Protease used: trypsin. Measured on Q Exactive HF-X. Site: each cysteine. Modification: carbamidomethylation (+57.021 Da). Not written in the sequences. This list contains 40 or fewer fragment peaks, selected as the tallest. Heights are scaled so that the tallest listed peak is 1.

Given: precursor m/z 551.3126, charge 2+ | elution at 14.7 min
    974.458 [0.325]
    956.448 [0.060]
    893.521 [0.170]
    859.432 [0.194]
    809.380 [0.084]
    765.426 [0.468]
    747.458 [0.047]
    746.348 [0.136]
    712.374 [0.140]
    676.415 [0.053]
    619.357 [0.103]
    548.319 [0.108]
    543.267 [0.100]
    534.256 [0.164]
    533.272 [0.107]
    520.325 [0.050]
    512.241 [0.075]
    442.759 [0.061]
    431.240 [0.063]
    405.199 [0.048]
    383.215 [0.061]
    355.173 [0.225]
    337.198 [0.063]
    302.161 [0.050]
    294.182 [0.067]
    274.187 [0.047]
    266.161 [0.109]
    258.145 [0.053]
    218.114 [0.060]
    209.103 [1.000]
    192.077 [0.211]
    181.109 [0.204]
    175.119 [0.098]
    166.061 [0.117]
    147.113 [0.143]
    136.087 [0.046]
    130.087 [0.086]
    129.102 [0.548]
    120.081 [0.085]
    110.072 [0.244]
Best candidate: AHKPLSIHAQ (0.55)
Precursor neutral mass: 1100.611 Da
Matched peaks: 209.10 -> b2, 765.43 -> y7, 110.07 -> H immonium, 355.17 -> y3, 181.11 -> a2, 893.52 -> y8, 266.16 -> int. HK, 548.32 -> int. PLSIH, 619.36 -> int. PLSIHA, 337.20 -> b3, 383.22 -> y7++, 442.76 -> b8++, 218.11 -> y2, 747.46 -> b7